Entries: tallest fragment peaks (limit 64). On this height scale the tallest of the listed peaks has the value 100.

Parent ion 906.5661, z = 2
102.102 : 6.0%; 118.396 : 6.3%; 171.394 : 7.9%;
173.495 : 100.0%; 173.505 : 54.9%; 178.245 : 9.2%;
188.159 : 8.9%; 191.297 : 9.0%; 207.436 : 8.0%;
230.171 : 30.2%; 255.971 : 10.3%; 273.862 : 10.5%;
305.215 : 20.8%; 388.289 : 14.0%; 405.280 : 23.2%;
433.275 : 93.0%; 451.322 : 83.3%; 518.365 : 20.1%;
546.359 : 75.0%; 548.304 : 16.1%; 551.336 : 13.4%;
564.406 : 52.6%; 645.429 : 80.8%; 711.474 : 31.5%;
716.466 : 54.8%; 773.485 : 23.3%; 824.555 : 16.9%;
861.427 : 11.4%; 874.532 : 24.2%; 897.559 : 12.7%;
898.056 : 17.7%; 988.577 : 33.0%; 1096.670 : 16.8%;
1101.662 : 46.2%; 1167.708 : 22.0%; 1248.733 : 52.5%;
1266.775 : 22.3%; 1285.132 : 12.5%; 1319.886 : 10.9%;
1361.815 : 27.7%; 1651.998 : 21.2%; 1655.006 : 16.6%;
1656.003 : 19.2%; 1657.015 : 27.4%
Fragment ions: 451.322 y1, 564.406 y2, 711.474 y3, 824.555 y4, 1096.670 y7, 1167.708 y8, 1266.775 y9, 433.275 b1, 546.359 b2, 645.429 b3, 716.466 b4, 773.485 b5, 874.532 b6, 988.577 b7, 1101.662 b8, 1248.733 b9, 1361.815 b10, 405.280 a1, 518.365 a2, 897.559 p-H2O²⁺, 898.056 p-NH3²⁺, 305.215 intact tag
Hits:
  [TMTpro]-QIVAGTNLFIK[TMTpro]: 0.99
Chemical formula: C72[13C]14H144N16[15N]4O21
Calculated mass: 1811.1166 Da
Precursor mass error: +0.6 ppm
Matched intensity: 67%
Bond coverage: 10 of 10
Organism: Mus musculus
Neutral mass: 1811.118 Da
Stretches of unproven order: none

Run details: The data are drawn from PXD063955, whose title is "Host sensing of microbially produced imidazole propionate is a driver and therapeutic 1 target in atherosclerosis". The sample was obtained from Mus musculus. Digestion was done with trypsin. The peptide ions were fragmented by HCD; the mass spectrometer was Orbitrap Fusion.